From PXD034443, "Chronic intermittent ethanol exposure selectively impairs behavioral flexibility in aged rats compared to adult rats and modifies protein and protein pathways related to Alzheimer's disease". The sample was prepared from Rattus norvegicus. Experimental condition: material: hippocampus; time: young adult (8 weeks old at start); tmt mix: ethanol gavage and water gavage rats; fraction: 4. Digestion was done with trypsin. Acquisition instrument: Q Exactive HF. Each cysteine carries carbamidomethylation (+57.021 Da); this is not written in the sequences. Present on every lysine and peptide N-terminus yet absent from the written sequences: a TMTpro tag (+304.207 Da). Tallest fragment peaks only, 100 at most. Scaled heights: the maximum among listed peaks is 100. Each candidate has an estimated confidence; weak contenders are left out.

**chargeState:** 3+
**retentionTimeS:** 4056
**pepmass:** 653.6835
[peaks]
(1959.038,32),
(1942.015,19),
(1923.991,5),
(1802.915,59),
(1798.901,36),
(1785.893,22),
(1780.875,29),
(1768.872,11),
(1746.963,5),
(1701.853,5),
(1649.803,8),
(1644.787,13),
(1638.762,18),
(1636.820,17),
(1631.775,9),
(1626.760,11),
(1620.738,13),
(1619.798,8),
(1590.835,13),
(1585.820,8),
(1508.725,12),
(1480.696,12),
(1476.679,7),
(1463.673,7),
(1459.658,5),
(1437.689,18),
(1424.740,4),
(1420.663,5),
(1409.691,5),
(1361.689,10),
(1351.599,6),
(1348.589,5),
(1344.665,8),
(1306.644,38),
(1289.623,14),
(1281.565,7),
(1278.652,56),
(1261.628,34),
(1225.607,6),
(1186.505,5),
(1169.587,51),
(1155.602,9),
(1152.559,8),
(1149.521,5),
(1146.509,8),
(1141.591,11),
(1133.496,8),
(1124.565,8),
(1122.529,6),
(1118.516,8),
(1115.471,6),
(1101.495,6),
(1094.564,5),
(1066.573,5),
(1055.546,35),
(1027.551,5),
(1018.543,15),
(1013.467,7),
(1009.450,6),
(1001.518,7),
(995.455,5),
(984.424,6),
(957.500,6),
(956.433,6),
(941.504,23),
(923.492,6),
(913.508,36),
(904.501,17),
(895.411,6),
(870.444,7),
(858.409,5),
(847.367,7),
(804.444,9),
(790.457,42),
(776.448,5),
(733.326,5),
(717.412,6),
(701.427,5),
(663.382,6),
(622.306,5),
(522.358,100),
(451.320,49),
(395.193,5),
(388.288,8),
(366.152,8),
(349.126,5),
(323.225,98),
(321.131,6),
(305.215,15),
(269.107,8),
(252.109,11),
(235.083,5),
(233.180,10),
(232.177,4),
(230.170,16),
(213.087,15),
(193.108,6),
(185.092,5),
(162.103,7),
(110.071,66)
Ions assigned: {"y1": 451.320, "y2": 522.358, "y4": 790.457, "y5": 904.501, "y6": 1018.543, "y7": 1155.602, "b4": 717.412, "b5": 804.444, "b6": 941.504, "b7": 1055.546, "b8": 1169.587, "b9": 1306.644, "b10": 1437.689, "b11": 1508.725, "y6-NH3": 1001.518, "y8-NH3": 1225.607, "y10-H2O": 1424.740, "b6-H2O": 923.492, "b8-NH3": 1152.559, "b9-NH3": 1289.623, "b10-NH3": 1420.663, "a5": 776.448, "a6": 913.508, "a7": 1027.551, "a8": 1141.591, "a9": 1278.652, "a10": 1409.691, "parent": 1959.038, "int. HNN": 366.152, "Imm-H": 110.071, "whole tag": 305.215}
Peptide: PDLSSHNNHMAK (prob. 99%)
Elemental formula: C71[13C]14H137N21[15N]4O25S
Theoretical neutral mass: 1958.0289 Da
Precursor error: -0.1 ppm
Matched intensity: 48%
Source protein: Creatine kinase B-type (Ckb, P07335)
Location: 21-32
Taxon: Rattus norvegicus
Peptide ends: one end was not made by the enzyme
Order taken from the database: P1-S4